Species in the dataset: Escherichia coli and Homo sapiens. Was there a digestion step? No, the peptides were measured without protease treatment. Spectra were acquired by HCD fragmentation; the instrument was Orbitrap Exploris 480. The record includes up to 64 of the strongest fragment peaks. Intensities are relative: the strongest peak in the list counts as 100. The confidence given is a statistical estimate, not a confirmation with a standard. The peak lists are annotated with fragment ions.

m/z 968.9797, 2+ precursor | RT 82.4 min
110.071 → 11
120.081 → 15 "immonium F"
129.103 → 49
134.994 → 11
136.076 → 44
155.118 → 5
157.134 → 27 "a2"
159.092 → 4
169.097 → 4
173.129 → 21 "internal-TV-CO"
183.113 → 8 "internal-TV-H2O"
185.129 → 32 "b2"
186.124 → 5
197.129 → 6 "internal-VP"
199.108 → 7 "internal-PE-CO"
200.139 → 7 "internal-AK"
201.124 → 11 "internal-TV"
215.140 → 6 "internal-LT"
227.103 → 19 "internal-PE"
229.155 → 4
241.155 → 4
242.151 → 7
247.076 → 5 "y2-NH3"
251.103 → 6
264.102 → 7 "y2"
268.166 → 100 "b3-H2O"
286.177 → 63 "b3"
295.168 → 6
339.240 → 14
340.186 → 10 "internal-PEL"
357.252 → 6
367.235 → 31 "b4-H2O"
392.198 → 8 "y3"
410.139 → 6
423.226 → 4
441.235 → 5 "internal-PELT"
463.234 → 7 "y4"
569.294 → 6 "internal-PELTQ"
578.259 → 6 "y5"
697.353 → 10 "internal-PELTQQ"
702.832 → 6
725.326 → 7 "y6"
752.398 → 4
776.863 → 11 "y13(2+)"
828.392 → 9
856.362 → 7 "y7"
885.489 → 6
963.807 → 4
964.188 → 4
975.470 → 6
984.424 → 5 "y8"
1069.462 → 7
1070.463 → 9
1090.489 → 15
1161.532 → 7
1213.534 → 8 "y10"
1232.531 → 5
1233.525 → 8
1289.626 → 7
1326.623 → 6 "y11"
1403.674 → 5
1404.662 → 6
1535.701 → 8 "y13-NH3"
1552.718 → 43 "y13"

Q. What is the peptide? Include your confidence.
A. ALTVPELTQQMFDAKNM
Posterior probability: 99%

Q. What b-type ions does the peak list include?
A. b2 and b3.

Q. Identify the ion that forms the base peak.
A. m/z 268.166 is identified as b3-H2O, representing the first 3 residues (ALT), charge 1+ after loss of water.

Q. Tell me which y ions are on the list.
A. y2, y3, y4, y5, y6, y7, y8, y10, y11 and y13.

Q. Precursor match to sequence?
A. The error is +0.7 ppm, given a calculated m/z of 968.9790.